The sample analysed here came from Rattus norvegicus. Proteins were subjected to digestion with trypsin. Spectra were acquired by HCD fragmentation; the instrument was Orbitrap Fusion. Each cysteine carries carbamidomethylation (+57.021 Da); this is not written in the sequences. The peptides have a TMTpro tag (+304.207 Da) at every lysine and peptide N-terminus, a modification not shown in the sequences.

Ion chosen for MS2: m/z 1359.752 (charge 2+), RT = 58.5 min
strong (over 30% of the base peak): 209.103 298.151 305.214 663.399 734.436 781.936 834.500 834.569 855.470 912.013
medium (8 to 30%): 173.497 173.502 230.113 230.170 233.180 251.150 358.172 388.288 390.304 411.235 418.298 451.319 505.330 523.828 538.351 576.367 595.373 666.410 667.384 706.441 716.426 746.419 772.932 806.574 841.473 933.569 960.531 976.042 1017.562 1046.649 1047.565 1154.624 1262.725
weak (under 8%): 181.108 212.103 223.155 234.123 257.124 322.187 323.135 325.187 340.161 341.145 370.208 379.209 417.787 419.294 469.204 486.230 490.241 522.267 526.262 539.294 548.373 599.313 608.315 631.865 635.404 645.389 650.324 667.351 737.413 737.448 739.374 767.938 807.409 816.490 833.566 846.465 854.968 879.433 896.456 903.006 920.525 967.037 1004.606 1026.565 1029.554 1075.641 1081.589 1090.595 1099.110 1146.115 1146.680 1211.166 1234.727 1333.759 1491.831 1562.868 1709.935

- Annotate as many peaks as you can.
  451.319: y1, 538.351: y2, 595.373: y3, 666.410: y4, 737.448: y5, 834.500: y6, 933.569: y7, 1004.606: y8, 1075.641: y9, 1146.680: y10, 418.298: b1, 505.330: b2, 576.367: b3, 663.399: b4, 734.436: b5, 960.531: b7, 1047.565: b8, 816.490: y6-H2O, 645.389: b4-H2O, 716.426: b5-H2O, 1029.554: b8-H2O, 390.304: a1, 548.373: a3, 635.404: a4, 706.441: a5, 212.103: internal-ASA-H2O, 230.113: internal-ASA, 305.214: whole tag

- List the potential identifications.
  LSASAPESPAGGSGVAAAVPAAGSK
How sure: 0.99
Other possibilities: none found

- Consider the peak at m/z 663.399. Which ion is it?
  The ion b4 accounts for m/z 663.399: the first 4 residues (LSAS), charge 1+.

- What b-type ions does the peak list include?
  b1, b2, b3, b4, b5, b7 and b8.

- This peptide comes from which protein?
  Inner nuclear membrane protein Man1 (Lemd3, A0A8I6GK62), residues 110 to 134.